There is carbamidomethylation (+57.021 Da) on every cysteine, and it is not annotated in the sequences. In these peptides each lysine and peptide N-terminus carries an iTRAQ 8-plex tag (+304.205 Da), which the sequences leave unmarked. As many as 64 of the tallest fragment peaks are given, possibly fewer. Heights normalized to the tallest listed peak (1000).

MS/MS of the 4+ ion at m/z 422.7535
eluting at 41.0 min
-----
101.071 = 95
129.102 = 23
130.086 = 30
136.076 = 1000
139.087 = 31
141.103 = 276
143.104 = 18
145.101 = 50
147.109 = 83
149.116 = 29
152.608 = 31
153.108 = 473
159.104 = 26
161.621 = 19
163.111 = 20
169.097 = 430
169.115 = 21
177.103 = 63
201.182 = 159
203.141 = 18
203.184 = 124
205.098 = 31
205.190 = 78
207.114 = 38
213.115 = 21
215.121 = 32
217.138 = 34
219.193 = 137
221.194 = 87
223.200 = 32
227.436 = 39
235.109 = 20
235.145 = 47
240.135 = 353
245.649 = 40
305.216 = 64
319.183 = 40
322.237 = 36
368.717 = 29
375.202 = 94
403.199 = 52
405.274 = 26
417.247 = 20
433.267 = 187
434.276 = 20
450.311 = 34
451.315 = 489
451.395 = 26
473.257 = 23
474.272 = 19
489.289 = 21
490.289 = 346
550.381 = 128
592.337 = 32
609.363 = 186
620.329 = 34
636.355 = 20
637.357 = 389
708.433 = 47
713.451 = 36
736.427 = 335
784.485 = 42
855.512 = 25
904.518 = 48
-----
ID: QGFVPAAYVK - 0.99
Intensity explained: 63% | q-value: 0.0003 | Observed mass: 1686.985 Da
Fragment assignments: immonium Y at 136.076 | y1 at 451.315 | int. PA at 169.097 | b3 at 637.357 | int. PAA at 240.135 | b2 at 490.289 | b4 at 736.427 | b1 at 433.267 | a3 at 609.363 | y2 at 550.381 | immonium Q at 101.071 | int. GF-CO at 177.103 | b6 at 904.518 | a4 at 708.433 | y4 at 784.485 | y3 at 713.451 | b3-NH3 at 620.329 | int. GF at 205.098 | a1 at 405.274 | y5 at 855.512 | b2-NH3 at 473.257

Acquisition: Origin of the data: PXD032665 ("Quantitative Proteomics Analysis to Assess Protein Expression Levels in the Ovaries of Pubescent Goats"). Source species: Capra hircus. Conditions of this sample: strain: Anhui white goat; material: ovary; itraq mix: prepubertal and pubertal ovaries. Digest: trypsin. Data acquired on Q Exactive HF.